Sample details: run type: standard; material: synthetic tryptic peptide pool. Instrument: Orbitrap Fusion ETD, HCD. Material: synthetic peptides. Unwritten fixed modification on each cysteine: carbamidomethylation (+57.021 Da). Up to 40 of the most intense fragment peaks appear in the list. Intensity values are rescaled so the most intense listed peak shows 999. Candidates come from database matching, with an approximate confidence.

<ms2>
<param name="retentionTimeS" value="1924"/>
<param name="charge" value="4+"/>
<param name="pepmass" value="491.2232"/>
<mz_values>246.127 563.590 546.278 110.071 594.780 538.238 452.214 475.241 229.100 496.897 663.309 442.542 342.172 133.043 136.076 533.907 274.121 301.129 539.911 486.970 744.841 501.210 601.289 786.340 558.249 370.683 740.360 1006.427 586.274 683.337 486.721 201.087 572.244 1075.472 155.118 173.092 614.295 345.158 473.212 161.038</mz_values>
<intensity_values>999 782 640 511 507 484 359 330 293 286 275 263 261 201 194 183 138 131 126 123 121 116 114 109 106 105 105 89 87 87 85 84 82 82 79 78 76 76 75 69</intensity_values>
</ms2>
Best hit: CLAEYHLGDYGHAWNR
Match confidence: near certain
Lower-ranked matches: none in contention
Calculated mass: 1960.8639 Da
Explained intensity: 86%
Neutral mass: 1960.864 Da
Explained peaks: 246.127 is a2; 563.590 is y14^3; 546.278 is y4; 110.071 is H immonium; 594.780 is y10^2; 538.238 is y9^2; 452.214 is y7^2; 475.241 is y3; 496.897 is y12^3; 663.309 is y11^2; 442.542 is y11^3; 342.172 is y5^2; 133.043 is a1; 136.076 is Y immonium; 274.121 is b2; 301.129 is internal-YH; 539.911 is y13^3; 486.970 is precursor-NH3^4; 744.841 is y12^2; 501.210 is y8-NH3^2; 601.289 is y15^3; 370.683 is y6^2; 740.360 is y6; 683.337 is y5; 486.721 is precursor-H2O^4; 201.087 is internal-AE; 1075.472 is y9; 173.092 is internal-AE-CO; 345.158 is b3